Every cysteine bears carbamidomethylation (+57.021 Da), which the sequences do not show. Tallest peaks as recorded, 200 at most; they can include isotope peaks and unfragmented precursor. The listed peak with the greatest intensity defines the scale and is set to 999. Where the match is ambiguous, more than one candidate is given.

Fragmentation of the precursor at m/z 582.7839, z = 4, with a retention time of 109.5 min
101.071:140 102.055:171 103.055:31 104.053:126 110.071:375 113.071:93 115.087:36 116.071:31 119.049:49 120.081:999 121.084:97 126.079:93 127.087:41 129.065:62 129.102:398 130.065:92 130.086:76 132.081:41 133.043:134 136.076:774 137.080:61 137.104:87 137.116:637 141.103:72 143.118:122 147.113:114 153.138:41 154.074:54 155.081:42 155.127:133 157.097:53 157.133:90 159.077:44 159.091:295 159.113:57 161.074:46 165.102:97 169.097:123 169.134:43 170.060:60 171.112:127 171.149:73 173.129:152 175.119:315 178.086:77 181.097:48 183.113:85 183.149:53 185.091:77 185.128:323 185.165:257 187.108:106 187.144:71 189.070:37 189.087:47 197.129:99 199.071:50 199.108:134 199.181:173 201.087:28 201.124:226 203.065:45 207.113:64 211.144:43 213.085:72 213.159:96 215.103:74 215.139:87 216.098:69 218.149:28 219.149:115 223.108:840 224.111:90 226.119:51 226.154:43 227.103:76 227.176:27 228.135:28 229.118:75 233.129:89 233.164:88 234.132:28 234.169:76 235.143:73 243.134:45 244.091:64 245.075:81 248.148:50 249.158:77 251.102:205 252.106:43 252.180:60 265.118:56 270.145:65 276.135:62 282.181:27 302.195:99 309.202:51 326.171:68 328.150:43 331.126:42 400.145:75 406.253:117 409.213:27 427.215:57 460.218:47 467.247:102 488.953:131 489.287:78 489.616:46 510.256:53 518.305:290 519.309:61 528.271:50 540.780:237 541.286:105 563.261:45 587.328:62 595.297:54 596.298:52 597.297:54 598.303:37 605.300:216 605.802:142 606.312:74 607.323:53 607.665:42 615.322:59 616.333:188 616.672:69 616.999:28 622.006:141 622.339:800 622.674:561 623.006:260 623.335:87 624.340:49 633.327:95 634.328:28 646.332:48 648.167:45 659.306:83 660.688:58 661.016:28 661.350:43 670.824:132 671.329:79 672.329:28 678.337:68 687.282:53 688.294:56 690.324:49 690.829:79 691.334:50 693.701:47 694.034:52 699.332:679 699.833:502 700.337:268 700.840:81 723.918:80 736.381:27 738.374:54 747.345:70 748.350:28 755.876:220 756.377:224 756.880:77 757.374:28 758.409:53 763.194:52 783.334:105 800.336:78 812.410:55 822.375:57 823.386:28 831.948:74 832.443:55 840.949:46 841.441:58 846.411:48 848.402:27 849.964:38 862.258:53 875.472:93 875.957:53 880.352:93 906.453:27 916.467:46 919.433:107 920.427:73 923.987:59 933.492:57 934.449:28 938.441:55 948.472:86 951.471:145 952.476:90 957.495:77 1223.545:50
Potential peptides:
#1 WTSQDSLLGMEFSGRDASGKR (prob. 90%)
Calculated monoisotopic mass: 2327.0964 Da
Share of listed intensity explained: 28%
Bonds covered: 10 of 20
Protein match: Fatty acid synthase (FASN, P49327)
Measured neutral mass: 2327.106 Da
Stretches of unproven order: W1-S6, S13-R15, A17-K20
Identified fragments: 120.081 is imm. F, 699.332 is y13^2, 699.833 is y13^2 13C, 175.119 is y1, 159.091 is imm. W, 518.305 is y5, 700.337 is y13^2 13C2, 540.780 is y10^2, 756.377 is y14^2 13C, 755.876 is y14^2, 605.300 is y11^2, 102.055 is imm. E, 605.802 is y11^2 13C, 101.071 is imm. Q, 670.824 is y12^2, 104.053 is imm. M, 541.286 is y10^2 13C, 467.247 is y9^2, 121.084 is imm. F 13C, 633.327 is y6, 700.840 is y13^2 13C3, 671.329 is y12^2 13C, 690.829 is y13-H2O^2 13C, 756.880 is y14^2 13C2, 216.098 is int. ASG, 519.309 is y5 13C, 615.322 is y6-H2O, 933.492 is y9, 812.410 is y15^2, 691.334 is y13-H2O^2 13C2, 690.324 is y13-H2O^2, 916.467 is y9-NH3, 331.126 is int. SQD, 634.328 is y6 13C, 848.402 is b15^2

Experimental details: The sample was obtained from Homo sapiens. Sample conditions: material: breast tumour tissue (FFPE) spiked with super-SILAC mix. Peptides were generated by digestion with trypsin. Ion dissociation was performed by HCD.